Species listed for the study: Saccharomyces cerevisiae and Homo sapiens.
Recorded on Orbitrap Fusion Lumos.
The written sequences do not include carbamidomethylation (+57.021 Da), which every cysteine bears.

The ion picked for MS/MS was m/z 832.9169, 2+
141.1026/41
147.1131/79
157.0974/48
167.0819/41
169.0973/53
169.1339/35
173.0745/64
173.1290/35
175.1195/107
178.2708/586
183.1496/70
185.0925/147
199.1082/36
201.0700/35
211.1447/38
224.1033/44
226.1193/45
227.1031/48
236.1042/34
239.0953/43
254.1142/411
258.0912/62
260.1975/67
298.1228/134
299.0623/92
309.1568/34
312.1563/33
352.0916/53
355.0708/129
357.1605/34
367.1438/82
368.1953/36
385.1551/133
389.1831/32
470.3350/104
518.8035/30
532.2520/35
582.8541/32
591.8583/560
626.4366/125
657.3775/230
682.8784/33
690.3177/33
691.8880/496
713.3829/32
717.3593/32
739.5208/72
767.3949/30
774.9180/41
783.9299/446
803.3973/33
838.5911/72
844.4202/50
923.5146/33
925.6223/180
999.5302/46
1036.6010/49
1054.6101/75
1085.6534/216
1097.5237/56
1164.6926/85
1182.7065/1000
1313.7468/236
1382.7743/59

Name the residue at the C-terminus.
The residue is lysine (K).

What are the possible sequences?
SPS[Phospho]MPCSVIRPILK, firm

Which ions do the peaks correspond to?
y1 = 147.1131, a2 = 157.0974, b2-H2O = 167.0819, internal PI-CO = 183.1496, b2 = 185.0925, internal PI = 211.1447, b3-H3PO4 = 254.1142, internal PC = 258.0912, y2 = 260.1975, b3 = 352.0916, b4-H3PO4 = 385.1551, y4 = 470.3350, y10-H2O 2+ = 582.8541, y10 2+ = 591.8583, y5 = 626.4366, y11 2+ = 657.3775, y12-H3PO4 2+ = 691.8880, internal PCSVIR = 713.3829, y6 = 739.5208, precursor-H3PO4 2+ = 783.9299, y7 = 838.5911, y8 = 925.6223, y9 = 1085.6534, b10-H3PO4 = 1097.5237, y10-H2O = 1164.6926, y10 = 1182.7065, y11 = 1313.7468, y12-H3PO4 = 1382.7743

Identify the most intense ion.
It is y10 at m/z 1182.7065: the last 10 residues (PCSVIRPILK), charge 1+.

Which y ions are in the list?
y1, y2, y4, y5, y6, y7, y8, y9, y10 and y11.